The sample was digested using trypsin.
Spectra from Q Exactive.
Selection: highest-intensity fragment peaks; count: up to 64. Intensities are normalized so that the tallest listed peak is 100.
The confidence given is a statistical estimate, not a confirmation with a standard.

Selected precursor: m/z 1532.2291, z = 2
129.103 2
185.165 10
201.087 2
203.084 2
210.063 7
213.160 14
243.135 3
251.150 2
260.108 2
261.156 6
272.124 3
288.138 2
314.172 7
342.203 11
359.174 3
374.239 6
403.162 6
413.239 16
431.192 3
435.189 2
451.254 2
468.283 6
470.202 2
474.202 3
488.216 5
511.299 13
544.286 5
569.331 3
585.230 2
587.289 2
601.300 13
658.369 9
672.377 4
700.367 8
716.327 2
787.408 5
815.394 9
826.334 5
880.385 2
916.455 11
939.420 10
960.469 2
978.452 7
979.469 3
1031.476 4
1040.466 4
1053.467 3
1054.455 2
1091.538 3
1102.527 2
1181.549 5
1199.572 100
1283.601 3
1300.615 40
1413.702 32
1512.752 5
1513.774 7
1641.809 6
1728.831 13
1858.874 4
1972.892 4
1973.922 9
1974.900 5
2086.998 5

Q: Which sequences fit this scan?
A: VLEAMGVDYIDESEVLTPADEEFHLNK 0.99

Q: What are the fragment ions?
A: y1-H2O (129.10), a2 (185.17), EA internal (201.09), AM internal (203.08), b2 (213.16), LE internal (243.14), HL internal (251.15), AMG internal (260.11), y2 (261.16), GVD internal (272.12), MGV internal (288.14), LEA internal (314.17), b3 (342.20), AMGV internal (359.17), y3 (374.24), MGVD internal (403.16), b4 (413.24), GVDY internal (435.19), y4 (511.30), b5 (544.29), b6 (601.30), y5 (658.37), a7 (672.38), b7 (700.37), y6 (787.41), b8 (815.39), y7 (916.46), b9 (978.45), y8 (1031.48), b10 (1091.54), y9 (1102.53), y10-H2O (1181.55), y10 (1199.57), y11-NH3 (1283.60), y11 (1300.62), y12 (1413.70), y13 (1512.75), y14 (1641.81), y15 (1728.83), y17 (1972.89)

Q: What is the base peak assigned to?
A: Assignment for m/z 1199.572: y10, i.e. the last 10 residues (PADEEFHLNK), charge 1+.

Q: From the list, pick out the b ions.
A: b2, b3, b4, b5, b6, b7, b8, b9 and b10.

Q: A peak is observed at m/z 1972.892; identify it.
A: What appears at m/z 1972.892 is y17, namely the last 17 residues (DESEVLTPADEEFHLNK), charge 1+.

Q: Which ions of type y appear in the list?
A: y2, y3, y4, y5, y6, y7, y8, y9, y10, y11, y12, y13, y14, y15 and y17.